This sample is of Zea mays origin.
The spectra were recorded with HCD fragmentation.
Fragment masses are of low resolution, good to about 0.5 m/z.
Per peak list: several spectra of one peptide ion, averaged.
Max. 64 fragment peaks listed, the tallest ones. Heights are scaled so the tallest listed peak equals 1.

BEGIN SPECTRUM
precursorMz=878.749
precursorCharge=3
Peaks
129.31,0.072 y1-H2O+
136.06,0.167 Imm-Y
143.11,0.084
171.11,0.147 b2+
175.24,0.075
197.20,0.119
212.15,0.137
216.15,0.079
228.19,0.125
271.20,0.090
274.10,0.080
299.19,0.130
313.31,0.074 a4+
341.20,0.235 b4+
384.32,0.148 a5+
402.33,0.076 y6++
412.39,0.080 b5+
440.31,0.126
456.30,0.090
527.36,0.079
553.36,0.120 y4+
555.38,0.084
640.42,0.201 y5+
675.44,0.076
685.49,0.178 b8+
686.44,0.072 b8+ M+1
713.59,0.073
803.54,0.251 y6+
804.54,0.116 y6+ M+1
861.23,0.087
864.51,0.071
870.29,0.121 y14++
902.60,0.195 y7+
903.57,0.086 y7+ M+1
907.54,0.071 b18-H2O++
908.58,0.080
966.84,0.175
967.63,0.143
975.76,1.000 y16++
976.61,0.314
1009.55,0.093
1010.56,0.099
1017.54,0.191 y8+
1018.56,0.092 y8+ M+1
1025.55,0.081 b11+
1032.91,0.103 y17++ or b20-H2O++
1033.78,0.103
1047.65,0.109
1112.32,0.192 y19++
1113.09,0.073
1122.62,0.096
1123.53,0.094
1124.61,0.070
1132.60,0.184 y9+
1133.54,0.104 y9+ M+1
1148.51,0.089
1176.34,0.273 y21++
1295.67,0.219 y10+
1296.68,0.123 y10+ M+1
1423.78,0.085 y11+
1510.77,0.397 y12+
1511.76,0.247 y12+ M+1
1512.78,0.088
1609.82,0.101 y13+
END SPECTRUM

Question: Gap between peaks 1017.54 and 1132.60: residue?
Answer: Gap 115.06: aspartate (D), residue mass 115.03.

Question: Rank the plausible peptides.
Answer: LGLGASADPNEVSQYDDVYSSYRK - 0.99

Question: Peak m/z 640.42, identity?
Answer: m/z 640.42 represents y5+, namely the last 5 residues (SSYRK), charge 1+.

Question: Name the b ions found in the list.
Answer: b2, b4, b5, b8 and b11.